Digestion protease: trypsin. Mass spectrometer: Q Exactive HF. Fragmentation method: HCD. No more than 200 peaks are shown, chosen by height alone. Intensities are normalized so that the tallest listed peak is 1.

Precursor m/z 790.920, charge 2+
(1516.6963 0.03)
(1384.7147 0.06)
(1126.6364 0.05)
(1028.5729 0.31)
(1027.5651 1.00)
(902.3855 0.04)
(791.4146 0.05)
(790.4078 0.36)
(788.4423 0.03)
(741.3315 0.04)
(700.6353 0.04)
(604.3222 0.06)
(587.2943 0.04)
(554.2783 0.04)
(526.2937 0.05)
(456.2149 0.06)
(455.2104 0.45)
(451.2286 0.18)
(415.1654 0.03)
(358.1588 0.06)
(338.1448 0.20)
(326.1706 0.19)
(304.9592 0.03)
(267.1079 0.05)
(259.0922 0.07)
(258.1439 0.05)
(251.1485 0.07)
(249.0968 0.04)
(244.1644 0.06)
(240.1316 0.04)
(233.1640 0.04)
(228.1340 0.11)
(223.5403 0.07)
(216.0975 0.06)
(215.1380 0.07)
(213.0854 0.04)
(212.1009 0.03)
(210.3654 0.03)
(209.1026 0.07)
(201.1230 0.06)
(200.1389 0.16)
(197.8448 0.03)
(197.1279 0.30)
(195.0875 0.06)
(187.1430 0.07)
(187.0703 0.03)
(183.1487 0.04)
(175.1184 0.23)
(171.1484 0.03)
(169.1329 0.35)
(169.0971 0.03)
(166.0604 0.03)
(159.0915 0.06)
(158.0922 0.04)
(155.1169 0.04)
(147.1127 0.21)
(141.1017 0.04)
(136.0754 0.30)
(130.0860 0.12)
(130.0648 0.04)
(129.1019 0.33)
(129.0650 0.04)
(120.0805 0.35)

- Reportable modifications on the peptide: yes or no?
  No.

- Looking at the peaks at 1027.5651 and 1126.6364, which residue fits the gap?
  Observed 99.0713, residue mass 99.0684, matched to valine (V).

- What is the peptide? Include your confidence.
  * PVEEVPAAIAPFQGR - 99%

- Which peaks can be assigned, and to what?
  y(1)+ 175.1184, y(5)+ 604.3222, y(7)+ 788.4423, y(10)+ 1027.5651, y(11)+ 1126.6364, y(13)+ 1384.7147, b(2)+ 197.1279, b(3)+ 326.1706, b(4)+ 455.2104, b(5)+ 554.2783, y(1)-NH3+ 158.0922, y(5)-NH3+ 587.2943, a(2)+ 169.1329, int PA-CO 141.1017, int PA 169.0971, int PAA 240.1316, int EE 259.0922, int VEE 358.1588, imm(F) 120.0805, b(4)+ isotope 456.2149, y(10)+ isotope 1028.5729

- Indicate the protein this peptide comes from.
  Splicing factor 3B subunit 3 (Sf3b3, Q921M3), residues 944 to 958.

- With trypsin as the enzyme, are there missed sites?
  No, none.